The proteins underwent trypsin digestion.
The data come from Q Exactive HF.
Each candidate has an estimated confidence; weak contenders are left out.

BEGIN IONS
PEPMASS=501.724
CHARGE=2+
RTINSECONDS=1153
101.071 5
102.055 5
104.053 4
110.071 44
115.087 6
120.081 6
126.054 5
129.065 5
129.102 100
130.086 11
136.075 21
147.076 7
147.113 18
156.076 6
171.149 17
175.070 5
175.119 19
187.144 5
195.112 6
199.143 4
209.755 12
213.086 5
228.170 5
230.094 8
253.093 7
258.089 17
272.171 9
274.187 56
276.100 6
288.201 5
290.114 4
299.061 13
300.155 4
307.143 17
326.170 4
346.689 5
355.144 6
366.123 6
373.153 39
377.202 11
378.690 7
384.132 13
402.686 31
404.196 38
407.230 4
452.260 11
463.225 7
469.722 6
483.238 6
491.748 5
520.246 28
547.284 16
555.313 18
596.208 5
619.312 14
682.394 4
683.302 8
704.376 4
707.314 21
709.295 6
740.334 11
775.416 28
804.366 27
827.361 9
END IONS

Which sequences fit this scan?
MDHPDLM(ox)K
Match confidence: firm, 98%
Next best: none close

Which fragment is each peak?
104.053 immonium M
110.071 immonium H
129.102 y1-H2O
130.086 y1-NH3
147.113 y1
346.689 y6-CH4SO^2
366.123 b3-H2O
378.690 y6^2
384.132 b3
407.230 y3
469.722 p-CH4SO^2
555.313 y5-CH4SO
596.208 b5
619.312 y5
709.295 b6